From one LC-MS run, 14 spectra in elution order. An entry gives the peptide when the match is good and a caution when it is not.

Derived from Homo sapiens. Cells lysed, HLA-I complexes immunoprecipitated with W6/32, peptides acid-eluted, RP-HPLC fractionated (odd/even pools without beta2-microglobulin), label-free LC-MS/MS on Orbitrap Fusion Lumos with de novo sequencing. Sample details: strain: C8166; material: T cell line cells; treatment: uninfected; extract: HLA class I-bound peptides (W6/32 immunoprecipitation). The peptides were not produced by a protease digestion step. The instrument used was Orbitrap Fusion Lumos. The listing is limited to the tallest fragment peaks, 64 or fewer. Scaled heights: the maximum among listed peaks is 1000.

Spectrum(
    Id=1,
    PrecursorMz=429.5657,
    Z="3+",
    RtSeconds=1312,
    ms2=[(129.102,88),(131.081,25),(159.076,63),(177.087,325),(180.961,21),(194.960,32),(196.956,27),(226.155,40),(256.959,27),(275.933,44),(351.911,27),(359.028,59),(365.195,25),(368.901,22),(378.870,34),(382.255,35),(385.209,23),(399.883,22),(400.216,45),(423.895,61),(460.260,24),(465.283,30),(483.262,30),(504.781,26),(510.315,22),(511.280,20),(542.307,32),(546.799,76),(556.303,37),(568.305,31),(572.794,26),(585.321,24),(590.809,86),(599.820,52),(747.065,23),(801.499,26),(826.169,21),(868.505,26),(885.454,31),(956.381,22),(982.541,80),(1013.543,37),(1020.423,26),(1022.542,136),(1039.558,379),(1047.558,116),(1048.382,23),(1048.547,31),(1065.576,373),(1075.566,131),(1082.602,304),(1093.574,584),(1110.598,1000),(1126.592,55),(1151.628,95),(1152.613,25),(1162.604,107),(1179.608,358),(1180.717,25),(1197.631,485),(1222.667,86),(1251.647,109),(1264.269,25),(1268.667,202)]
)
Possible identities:
  PKRQKTENGASA [highly likely]
Monoisotopic mass: 1285.6739 Da
Bond coverage: 8 of 11
Organism: Homo sapiens
Order not shown by the fragments: P1-K2, K5-E7
Peak annotations:
| m/z | ion |
|---|---|
| 177.087 | y2 |
| 226.155 | b2 |
| 382.255 | b3 |
| 510.315 | b4 |
| 868.505 | b7 |
| 982.541 | b8 |
| 1039.558 | b9 |
| 1110.598 | b10 |
| 1197.631 | b11 |
| 159.076 | y2-H2O |
| 483.262 | b8-NH3(2+) |
| 1022.542 | b9-NH3 |
| 511.280 | b9-H2O(2+) |
| 1093.574 | b10-NH3 |
| 546.799 | b10-H2O(2+) |
| 590.809 | b11-NH3(2+) |
| 1082.602 | a10 |

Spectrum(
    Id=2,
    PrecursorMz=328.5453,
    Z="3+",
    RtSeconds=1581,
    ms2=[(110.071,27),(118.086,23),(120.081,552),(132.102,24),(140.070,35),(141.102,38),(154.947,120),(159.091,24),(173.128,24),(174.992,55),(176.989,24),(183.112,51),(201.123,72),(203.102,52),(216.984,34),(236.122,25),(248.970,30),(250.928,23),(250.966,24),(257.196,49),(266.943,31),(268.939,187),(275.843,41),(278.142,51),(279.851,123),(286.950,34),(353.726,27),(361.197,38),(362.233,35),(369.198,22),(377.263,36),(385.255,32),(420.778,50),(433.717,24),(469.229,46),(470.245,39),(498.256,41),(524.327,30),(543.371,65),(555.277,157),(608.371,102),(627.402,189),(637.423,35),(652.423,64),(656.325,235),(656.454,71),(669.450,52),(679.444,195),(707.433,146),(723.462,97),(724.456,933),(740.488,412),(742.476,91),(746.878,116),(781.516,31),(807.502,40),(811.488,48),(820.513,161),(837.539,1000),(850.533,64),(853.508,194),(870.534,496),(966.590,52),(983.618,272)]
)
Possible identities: none found

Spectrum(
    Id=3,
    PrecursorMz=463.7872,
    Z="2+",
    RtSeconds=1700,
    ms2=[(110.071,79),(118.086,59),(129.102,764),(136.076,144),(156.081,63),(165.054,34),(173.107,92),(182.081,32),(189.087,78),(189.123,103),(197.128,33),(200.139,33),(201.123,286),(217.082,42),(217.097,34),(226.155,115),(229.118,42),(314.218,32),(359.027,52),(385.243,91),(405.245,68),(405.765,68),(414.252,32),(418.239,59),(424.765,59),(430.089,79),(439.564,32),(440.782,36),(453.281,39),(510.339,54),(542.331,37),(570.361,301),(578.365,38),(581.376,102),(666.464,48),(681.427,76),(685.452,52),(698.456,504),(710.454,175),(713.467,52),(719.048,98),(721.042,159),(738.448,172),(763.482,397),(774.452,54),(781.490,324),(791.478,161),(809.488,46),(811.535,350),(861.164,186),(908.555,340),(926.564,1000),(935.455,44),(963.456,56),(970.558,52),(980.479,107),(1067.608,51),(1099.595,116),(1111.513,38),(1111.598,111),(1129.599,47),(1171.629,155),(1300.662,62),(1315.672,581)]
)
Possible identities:
  DLKGKPVAV [highly likely]
Monoisotopic mass: 925.5597 Da
Bond coverage: 6 of 8
Organism: Homo sapiens
Order not shown by the fragments: G4-K5, P6-V7
Peak annotations:
| m/z | ion |
|---|---|
| 118.086 | y1 |
| 189.123 | y2 |
| 385.243 | y4 |
| 570.361 | y6 |
| 698.456 | y7 |
| 811.535 | y8 |
| 229.118 | b2 |
| 542.331 | b5 |
| 738.448 | b7 |
| 809.488 | b8 |
| 405.245 | b8(2+) |
| 681.427 | y7-NH3 |
| 791.478 | b8-H2O |
| 201.123 | a2 |
| 710.454 | a7 |
| 781.490 | a8 |
| 926.564 | prec |
| 314.218 | KGK internal |

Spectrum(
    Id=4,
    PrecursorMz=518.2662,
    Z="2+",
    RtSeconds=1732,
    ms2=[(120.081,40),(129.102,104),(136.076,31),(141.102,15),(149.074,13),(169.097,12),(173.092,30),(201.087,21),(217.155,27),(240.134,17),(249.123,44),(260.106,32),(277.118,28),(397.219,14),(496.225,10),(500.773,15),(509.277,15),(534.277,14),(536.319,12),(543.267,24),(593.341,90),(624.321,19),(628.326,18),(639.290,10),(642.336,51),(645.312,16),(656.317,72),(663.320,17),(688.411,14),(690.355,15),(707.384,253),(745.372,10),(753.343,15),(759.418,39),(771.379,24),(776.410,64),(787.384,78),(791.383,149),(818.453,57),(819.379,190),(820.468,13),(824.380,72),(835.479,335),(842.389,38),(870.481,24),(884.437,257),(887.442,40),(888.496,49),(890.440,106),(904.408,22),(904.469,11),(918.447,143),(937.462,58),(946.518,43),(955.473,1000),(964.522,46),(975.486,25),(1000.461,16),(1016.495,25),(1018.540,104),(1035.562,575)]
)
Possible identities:
  FEKNHYVV [about even]
Peak annotations:
| m/z | ion |
|---|---|
| 217.155 | y2 |
| 759.418 | y6 |
| 277.118 | b2 |
| 656.317 | b5 |
| 819.379 | b6 |
| 918.447 | b7 |
| 639.290 | b5-NH3 |
| 249.123 | a2 |
| 791.383 | a6 |
| 120.081 | F immonium |
| 136.076 | Y immonium |
Likely also present: AEKNGTIRF (2+, m/z 518.28): b2 201.087, y4 536.319, y5 593.341, y6 707.384, y7 835.479, b8 870.481, y8 964.522

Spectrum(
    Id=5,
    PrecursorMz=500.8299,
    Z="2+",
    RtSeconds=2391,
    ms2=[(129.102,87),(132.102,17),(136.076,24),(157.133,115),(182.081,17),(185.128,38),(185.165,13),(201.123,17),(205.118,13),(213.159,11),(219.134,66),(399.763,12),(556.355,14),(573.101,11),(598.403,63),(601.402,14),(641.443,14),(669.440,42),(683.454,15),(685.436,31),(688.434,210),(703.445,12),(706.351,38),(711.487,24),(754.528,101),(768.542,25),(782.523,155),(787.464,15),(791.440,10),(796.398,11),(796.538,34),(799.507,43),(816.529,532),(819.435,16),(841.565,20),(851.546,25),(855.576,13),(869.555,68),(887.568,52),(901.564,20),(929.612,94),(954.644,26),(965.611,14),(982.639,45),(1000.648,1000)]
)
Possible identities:
  ALKSRLISL [almost certain]
Monoisotopic mass: 999.6441 Da
Bond coverage: 8 of 8
Organism: Homo sapiens
Order not shown by the fragments: none
Peak annotations:
| m/z | ion |
|---|---|
| 132.102 | y1 |
| 219.134 | y2 |
| 601.402 | y5 |
| 688.434 | y6 |
| 816.529 | y7 |
| 929.612 | y8 |
| 185.128 | b2 |
| 556.355 | b5 |
| 669.440 | b6 |
| 782.523 | b7 |
| 869.555 | b8 |
| 201.123 | y2-H2O |
| 799.507 | y7-NH3 |
| 399.763 | y7-H2O(2+) |
| 851.546 | b8-H2O |
| 157.133 | a2 |
| 641.443 | a6 |
| 754.528 | a7 |
| 841.565 | a8 |
| 1000.648 | prec |

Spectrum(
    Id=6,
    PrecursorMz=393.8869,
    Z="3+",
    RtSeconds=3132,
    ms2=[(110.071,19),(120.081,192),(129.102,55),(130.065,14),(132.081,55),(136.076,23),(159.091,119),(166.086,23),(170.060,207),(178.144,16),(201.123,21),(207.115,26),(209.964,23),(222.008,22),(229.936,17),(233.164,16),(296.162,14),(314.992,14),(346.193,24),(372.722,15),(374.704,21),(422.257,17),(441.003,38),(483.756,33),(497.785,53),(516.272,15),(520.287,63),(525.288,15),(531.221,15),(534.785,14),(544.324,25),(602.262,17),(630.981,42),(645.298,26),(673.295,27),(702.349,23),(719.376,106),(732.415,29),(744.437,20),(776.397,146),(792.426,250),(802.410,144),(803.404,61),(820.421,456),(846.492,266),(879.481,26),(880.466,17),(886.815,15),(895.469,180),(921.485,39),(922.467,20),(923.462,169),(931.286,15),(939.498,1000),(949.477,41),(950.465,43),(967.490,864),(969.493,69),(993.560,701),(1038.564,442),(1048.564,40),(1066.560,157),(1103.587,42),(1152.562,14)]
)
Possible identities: no confident match

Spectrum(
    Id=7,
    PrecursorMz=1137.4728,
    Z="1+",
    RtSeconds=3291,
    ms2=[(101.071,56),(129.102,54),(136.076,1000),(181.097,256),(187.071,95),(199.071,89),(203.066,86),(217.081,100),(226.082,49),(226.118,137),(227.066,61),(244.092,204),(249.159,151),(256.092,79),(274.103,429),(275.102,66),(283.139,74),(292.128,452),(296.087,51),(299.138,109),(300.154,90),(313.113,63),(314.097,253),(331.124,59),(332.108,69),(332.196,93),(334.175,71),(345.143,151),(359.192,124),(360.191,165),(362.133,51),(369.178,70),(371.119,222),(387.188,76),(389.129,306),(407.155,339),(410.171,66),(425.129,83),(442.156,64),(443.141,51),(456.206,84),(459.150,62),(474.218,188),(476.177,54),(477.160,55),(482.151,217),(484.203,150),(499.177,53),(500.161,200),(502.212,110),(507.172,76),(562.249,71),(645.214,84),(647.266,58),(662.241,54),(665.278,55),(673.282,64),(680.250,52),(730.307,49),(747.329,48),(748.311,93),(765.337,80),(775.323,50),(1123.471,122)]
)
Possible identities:
  YQDSEGLYY [highly likely]
Monoisotopic mass: 1136.4662 Da
Bond coverage: 4 of 8
Organism: Homo sapiens
Order not shown by the fragments: Y1-Q2, S4-G6
Peak annotations:
| m/z | ion |
|---|---|
| 345.143 | y2 |
| 292.128 | b2 |
| 407.155 | b3 |
| 680.250 | b6 |
| 476.177 | b4-H2O |
| 477.160 | b4-NH3 |
| 662.241 | b6-H2O |
| 775.323 | b7-H2O |
| 256.092 | SEG-H2O internal |
| 274.103 | SEG internal |
| 300.154 | EGL internal |
| 313.113 | QDS-H2O internal |
| 314.097 | DSE-H2O internal |
| 331.124 | QDS internal |
| 332.108 | DSE internal |
| 334.175 | GLY internal |
| 387.188 | SEGL internal |
| 389.129 | DSEG internal |
| 101.071 | Q immonium |
| 136.076 | Y immonium |

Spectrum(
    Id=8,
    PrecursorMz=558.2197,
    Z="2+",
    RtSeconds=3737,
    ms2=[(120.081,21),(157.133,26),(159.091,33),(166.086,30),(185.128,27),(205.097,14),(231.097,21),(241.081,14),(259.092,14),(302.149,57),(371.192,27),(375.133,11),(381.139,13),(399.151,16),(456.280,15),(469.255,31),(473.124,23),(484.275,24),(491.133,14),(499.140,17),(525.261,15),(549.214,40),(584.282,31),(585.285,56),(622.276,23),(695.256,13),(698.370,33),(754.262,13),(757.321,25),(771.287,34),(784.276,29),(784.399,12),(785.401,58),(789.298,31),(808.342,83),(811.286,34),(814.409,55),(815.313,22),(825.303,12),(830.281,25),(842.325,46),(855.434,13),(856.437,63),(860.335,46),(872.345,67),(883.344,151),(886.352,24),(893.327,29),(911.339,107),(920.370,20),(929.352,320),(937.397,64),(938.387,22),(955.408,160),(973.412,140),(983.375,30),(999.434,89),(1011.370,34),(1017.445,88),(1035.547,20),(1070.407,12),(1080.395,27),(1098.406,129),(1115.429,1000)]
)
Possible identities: no peptide assigned

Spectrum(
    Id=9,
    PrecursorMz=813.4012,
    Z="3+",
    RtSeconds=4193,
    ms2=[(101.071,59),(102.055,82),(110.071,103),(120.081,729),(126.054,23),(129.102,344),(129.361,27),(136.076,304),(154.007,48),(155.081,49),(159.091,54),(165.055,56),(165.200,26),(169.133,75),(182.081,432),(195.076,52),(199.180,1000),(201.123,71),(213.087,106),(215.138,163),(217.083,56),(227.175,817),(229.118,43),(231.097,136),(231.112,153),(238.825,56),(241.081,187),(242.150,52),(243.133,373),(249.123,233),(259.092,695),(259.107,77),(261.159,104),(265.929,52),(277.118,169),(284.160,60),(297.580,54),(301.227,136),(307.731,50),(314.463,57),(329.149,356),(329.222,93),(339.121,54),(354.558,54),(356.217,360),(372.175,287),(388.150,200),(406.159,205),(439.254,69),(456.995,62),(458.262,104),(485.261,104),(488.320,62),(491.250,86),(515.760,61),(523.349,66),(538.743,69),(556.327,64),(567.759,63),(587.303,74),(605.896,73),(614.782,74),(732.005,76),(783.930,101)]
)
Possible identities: unassigned

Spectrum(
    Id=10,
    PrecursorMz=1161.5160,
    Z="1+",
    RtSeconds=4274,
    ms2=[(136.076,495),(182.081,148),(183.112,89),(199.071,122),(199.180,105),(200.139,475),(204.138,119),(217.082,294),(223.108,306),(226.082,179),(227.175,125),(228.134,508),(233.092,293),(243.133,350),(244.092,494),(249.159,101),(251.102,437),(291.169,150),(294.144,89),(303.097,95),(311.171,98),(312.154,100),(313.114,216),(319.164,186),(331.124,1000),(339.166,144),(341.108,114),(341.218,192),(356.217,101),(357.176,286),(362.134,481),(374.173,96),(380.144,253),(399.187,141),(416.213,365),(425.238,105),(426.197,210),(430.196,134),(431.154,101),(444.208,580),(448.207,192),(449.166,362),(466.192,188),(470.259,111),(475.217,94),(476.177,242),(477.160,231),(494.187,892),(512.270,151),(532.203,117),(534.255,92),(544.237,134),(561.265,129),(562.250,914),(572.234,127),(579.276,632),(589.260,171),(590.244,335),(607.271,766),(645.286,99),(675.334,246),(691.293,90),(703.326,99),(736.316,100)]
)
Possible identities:
  ENISYEM(ox)LF [highly likely]
  YSENIIEMY [less likely]
Monoisotopic mass: 1160.5060 Da
Bond coverage: 5 of 8
Organism: Homo sapiens
Order not shown by the fragments: E1-N2, M7-F9
Peak annotations (first sequence):
| m/z | ion |
|---|---|
| 244.092 | b2 |
| 357.176 | b3 |
| 444.208 | b4 |
| 607.271 | b5 |
| 736.316 | b6 |
| 589.260 | b5-H2O |
| 590.244 | b5-NH3 |
| 416.213 | a4 |
| 579.276 | a5 |
| 362.134 | SYE-H2O internal |
| 380.144 | SYE internal |
| 136.076 | Y immonium |

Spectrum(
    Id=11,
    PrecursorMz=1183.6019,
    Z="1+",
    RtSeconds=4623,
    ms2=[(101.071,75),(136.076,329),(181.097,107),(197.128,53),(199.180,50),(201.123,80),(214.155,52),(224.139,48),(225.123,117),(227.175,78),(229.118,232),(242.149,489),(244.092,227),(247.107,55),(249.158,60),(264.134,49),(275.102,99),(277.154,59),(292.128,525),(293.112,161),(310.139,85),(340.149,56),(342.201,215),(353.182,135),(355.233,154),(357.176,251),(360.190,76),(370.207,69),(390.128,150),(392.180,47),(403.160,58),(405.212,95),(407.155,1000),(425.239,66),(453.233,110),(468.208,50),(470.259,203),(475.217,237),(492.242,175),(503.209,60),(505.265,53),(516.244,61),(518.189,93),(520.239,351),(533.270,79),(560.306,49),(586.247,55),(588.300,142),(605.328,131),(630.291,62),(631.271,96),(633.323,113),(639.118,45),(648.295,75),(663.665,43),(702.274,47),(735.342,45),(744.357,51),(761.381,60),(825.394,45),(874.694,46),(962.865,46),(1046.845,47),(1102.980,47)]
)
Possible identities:
  YQDLLQLQY [highly likely]
  LENYQILQY [less likely]
Monoisotopic mass: 1182.5921 Da
Bond coverage: 6 of 8
Order not shown by the fragments: Y1-Q2, Q8-Y9
Peak annotations (first sequence):
| m/z | ion |
|---|---|
| 310.139 | y2 |
| 292.128 | b2 |
| 407.155 | b3 |
| 520.239 | b4 |
| 633.323 | b5 |
| 761.381 | b6 |
| 405.212 | y3-H2O |
| 533.270 | y4-H2O |
| 503.209 | b4-NH3 |
| 744.357 | b6-NH3 |
| 264.134 | a2 |
| 492.242 | a4 |
| 605.328 | a5 |
| 342.201 | DLL internal |
| 355.233 | LLQ internal |
| 357.176 | QDL internal |
| 370.207 | QLQ internal |
| 470.259 | QDLL internal |
| 101.071 | Q immonium |
| 136.076 | Y immonium |

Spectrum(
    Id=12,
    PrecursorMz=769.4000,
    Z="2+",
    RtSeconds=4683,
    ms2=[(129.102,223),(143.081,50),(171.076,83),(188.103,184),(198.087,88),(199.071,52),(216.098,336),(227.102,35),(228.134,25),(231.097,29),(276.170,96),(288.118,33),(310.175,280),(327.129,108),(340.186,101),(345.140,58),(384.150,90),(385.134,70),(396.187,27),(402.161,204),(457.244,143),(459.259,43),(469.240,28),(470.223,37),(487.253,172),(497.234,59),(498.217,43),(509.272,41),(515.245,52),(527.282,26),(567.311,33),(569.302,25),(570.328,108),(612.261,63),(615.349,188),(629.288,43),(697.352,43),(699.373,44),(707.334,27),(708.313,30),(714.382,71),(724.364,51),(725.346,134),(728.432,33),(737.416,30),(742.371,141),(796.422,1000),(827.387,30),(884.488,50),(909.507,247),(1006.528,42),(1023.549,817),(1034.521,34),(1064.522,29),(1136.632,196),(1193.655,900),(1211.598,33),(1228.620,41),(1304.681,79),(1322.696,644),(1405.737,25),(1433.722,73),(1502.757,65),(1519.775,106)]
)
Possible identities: unidentified

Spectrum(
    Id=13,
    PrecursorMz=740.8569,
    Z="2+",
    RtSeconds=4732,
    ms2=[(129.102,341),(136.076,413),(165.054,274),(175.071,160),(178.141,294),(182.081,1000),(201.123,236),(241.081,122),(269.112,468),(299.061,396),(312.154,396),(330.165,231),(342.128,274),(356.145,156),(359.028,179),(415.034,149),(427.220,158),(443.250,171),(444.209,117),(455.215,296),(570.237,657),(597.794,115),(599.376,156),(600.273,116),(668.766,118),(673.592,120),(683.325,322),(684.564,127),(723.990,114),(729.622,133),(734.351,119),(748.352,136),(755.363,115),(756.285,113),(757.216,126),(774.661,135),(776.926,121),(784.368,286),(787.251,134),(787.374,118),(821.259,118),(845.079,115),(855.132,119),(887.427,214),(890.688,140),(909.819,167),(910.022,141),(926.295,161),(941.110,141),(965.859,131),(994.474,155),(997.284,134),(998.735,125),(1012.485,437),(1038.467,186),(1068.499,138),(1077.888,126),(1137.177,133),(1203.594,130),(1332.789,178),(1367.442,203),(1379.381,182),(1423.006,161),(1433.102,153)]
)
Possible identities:
  ISELPDEIDISSY [almost certain]
Monoisotopic mass: 1479.6981 Da
Bond coverage: 8 of 12
Organism: Homo sapiens
Order not shown by the fragments: I1-S2, P5-E7, I8-D9
Peak annotations:
| m/z | ion |
|---|---|
| 182.081 | y1 |
| 269.112 | y2 |
| 356.145 | y3 |
| 1038.467 | y9 |
| 201.123 | b2 |
| 330.165 | b3 |
| 443.250 | b4 |
| 784.368 | b7 |
| 1012.485 | b9 |
| 312.154 | b3-H2O |
| 994.474 | b9-H2O |
| 342.128 | PDE internal |
| 427.220 | SELP internal |
| 455.215 | ELPD internal |
| 570.237 | PDEID internal |
| 683.325 | PDEIDI internal |
| 136.076 | Y immonium |

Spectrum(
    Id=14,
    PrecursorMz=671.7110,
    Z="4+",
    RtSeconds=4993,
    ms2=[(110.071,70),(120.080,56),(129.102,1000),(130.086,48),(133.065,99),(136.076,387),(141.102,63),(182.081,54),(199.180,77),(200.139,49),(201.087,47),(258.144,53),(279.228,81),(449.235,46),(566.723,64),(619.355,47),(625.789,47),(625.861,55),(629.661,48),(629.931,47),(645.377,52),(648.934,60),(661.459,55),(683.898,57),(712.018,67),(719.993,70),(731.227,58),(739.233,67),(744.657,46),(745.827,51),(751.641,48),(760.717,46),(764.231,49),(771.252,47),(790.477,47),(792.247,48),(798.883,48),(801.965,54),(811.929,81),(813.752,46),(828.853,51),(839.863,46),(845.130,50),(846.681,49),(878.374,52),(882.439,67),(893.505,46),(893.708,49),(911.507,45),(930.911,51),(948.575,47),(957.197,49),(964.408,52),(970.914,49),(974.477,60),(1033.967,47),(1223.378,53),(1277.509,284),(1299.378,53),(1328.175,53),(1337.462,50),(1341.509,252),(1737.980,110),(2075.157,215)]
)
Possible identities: not identified